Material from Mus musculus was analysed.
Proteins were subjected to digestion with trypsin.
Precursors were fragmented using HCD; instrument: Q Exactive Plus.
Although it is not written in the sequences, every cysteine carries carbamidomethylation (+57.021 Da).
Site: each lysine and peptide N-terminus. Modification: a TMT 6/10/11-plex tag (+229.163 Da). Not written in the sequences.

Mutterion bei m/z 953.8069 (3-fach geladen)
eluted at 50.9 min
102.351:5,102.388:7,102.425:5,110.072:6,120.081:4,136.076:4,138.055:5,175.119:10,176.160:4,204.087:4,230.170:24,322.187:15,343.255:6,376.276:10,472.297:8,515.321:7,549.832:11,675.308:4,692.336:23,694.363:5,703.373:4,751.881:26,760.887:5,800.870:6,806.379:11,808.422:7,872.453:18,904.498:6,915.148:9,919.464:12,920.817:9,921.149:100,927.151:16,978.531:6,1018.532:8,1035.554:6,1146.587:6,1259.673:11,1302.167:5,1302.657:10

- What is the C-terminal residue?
  R (arginine).

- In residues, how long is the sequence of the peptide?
  Length: 20 residues.

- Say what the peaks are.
  921.149 -> p-H3PO4+++; 751.881 -> b(9)-H3PO4++; 230.170 -> whole tag; 692.336 -> y(6); 872.453 -> b(11)-H3PO4++; 322.187 -> y(2); 919.464 -> y(8); 549.832 -> b(6)-H3PO4++; 1259.673 -> y(11); 806.379 -> y(7); 175.119 -> y(1); 1018.532 -> y(9); 472.297 -> b(2); 515.321 -> b(5)++; 808.422 -> b(10)-H3PO4++; 1035.554 -> b(14)-H3PO4++; 800.870 -> b(9)++; 343.255 -> b(1); 1146.587 -> y(10); 978.531 -> b(13)-H3PO4++; 694.363 -> b(8)-H3PO4++; 120.081 -> imm F; 675.308 -> y(6)-NH3

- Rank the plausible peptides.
  LEAKES[Phospho]CEDLQVLNPGSEFR
Est. probability: 99%

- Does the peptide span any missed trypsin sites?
  missed=1; after K4.

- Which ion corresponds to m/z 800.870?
  What appears at m/z 800.870 is b(9)++, namely the first 9 residues (LEAKESCED), charge 2+.

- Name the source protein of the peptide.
  Serine/threonine-protein kinase Nek4 (Nek4, Q9Z1J2), residues 670 to 689.

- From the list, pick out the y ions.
  y1, y2, y6, y7, y8, y9, y10 and y11.